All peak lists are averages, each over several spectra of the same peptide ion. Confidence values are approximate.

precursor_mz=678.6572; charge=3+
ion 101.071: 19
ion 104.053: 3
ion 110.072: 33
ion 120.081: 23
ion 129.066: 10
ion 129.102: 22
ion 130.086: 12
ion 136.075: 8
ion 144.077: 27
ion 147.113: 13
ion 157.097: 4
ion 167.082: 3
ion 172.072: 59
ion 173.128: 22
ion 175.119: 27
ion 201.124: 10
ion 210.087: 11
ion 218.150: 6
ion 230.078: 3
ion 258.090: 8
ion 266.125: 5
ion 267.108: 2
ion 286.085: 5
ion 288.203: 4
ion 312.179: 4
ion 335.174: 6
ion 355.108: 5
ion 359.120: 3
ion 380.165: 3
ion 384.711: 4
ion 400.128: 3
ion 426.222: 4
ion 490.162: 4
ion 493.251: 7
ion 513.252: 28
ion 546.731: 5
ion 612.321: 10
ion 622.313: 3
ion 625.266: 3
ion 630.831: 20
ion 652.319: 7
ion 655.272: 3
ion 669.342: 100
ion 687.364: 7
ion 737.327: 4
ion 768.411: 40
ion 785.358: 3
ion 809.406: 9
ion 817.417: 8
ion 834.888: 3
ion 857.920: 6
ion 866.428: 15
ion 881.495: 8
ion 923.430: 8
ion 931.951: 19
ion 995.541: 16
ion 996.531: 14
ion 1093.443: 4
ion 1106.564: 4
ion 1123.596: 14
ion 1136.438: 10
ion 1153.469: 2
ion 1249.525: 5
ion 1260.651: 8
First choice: [+43.0058]-QMNDEIHQNLVGVSNHR
Conf.: very high, 99%
Mods: carbamylation on the N-terminus
Chemical formula: C82H132N30O29S
Calculated monoisotopic mass: 2032.9497 Da
Intensity explained: 77%
Bond coverage: 14 of 16
Order not fixed by the main ion series: D4-I6
Ion assignments: 101.07 imm. Q, 104.05 imm. M, 110.07 imm. H, 129.10 internal VG-28, 144.08 a1, 157.10 internal VG, 172.07 b1, 175.12 y1, 230.08 internal ND, 266.13 internal HQ, 286.09 b2-17, 312.18 y2, 335.17 y6^2, 359.12 internal NDE, 380.17 internal HQN, 384.71 y7^2, 400.13 b3-17, 426.22 y3, 490.16 internal MNDE, 493.25 internal IHQN, 513.25 y4, 612.32 y5, 622.31 y11-17^2, 625.27 b10-17^2, 630.83 y11^2, 652.32 y6-17, 669.34 y6, 768.41 y7, 809.41 y14^2, 857.92 y15-17^2, 866.43 y15^2, 881.50 y8, 923.43 y16-17^2, 931.95 y16^2, 995.54 y9, 996.53 y9 13C, 1106.56 y10-17, 1123.60 y10, 1136.44 b9-17, 1153.47 b9, 1249.53 b10-17, 1260.65 y11

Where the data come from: The sample is from Escherichia coli. Peptide fragmentation: HCD.